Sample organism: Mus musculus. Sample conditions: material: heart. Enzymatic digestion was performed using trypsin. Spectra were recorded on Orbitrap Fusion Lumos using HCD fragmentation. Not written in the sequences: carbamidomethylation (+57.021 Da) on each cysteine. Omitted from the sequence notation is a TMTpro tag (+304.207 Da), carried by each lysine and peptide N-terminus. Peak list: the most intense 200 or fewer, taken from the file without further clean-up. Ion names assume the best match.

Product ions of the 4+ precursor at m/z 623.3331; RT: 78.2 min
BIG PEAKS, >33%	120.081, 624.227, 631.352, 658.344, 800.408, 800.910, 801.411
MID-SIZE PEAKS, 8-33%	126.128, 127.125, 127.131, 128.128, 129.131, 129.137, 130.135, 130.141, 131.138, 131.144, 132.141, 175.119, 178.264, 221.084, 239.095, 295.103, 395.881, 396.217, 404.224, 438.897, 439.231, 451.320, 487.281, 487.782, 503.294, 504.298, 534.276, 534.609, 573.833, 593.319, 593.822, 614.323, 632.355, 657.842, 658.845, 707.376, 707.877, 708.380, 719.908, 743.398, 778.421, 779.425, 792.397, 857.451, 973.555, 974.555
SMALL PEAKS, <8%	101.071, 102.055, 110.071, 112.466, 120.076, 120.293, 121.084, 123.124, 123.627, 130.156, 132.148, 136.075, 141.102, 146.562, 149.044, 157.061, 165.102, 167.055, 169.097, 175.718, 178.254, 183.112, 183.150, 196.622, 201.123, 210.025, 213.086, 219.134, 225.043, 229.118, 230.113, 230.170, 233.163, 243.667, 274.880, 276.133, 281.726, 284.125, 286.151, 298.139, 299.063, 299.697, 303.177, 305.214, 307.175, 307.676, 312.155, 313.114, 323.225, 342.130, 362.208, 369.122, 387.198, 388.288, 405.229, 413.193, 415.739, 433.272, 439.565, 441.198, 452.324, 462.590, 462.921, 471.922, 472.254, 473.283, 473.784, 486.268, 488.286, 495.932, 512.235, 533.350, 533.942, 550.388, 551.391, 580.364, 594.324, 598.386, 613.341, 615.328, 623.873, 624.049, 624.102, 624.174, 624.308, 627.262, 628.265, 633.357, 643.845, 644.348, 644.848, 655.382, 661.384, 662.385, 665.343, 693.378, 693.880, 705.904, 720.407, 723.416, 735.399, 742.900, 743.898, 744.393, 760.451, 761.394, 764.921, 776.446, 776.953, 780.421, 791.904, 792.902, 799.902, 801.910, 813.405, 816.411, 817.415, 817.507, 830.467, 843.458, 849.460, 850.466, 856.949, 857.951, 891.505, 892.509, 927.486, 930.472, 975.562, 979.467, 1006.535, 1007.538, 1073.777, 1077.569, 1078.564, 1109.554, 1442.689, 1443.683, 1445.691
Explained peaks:
175.119 → y1 +R
303.177 → y2 +Q
404.224 → y3 +T
503.294 → y4 +V
631.352 → y5 +Q
778.421 → y6 +F
891.505 → y7 +L
1006.535 → y8 +D
1077.569 → y9 +A
723.416 → b3 +FRD
362.208 → b3²⁺
973.555 → b5 +LH
487.281 → b5²⁺
593.319 → b7²⁺ +PD
395.881 → b7³⁺
657.842 → b8²⁺ +E
438.897 → b8³⁺
707.376 → b9²⁺ +V
471.922 → b9³⁺
742.900 → b10²⁺ +A
800.408 → b11²⁺ +D
533.942 → b11³⁺
856.949 → b12²⁺ +L
286.151 → y2-NH3
387.198 → y3-NH3
486.268 → y4-NH3
613.341 → y5-H2O
614.323 → y5-NH3
307.175 → y5-H2O²⁺
761.394 → y6-NH3
183.112 → int(VT-H2O)
201.123 → int(VT)
213.086 → int(PD)
229.118 → int(DL)
230.113 → int(TQ)
276.133 → int(FQ)
342.130 → int(PDE)
441.198 → int(PDEV)
488.286 → int(LFQV)
512.235 → int(PDEVA)
627.262 → int(PDEVAD)
101.071 → Imm-Q
102.055 → Imm-E
110.071 → Imm-H
120.081 → Imm-F
305.214 → cleaved tag
126.128 → reporter
127.125 → reporter
127.131 → reporter
128.128 → reporter
129.131 → reporter
129.137 → reporter
130.135 → reporter
130.141 → reporter
131.138 → reporter
131.144 → reporter
132.141 → reporter
132.148 → reporter
121.084 → Imm-F M+1
307.676 → y5-H2O²⁺ M+1
396.217 → b7³⁺ M+1
405.229 → y3 M+1
439.231 → b8³⁺ M+1
439.565 → b8³⁺ M+2
472.254 → b9³⁺ M+1
487.782 → b5²⁺ M+1
504.298 → y4 M+1
615.328 → y5-NH3 M+1
628.265 → int(PDEVAD) M+1
632.355 → y5 M+1
633.357 → y5 M+2
707.877 → b9²⁺ M+1
708.380 → b9²⁺ M+2
779.425 → y6 M+1
780.421 → y6 M+2
800.910 → b11²⁺ M+1
801.411 → b11²⁺ M+2
801.910 → b11²⁺ M+3
857.451 → b12²⁺ M+1
857.951 → b12²⁺ M+2
892.509 → y7 M+1
974.555 → b5 M+1
975.562 → b5 M+2
1078.564 → y9 M+1
Top candidate: FRDLHPDEVADLFQVTQR [almost certain]
Chemical formula: C105[13C]7H173N29[15N]2O33
Theoretical neutral mass: 2489.2988 Da
Mass error: +1.8 ppm
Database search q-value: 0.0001
From protein: Bis(5'-adenosyl)-triphosphatase (Fhit, O89106)
Position in protein: 47-64
Taxon: Mus musculus
Order not shown by the fragments: F1-D3, L4-H5, P6-D7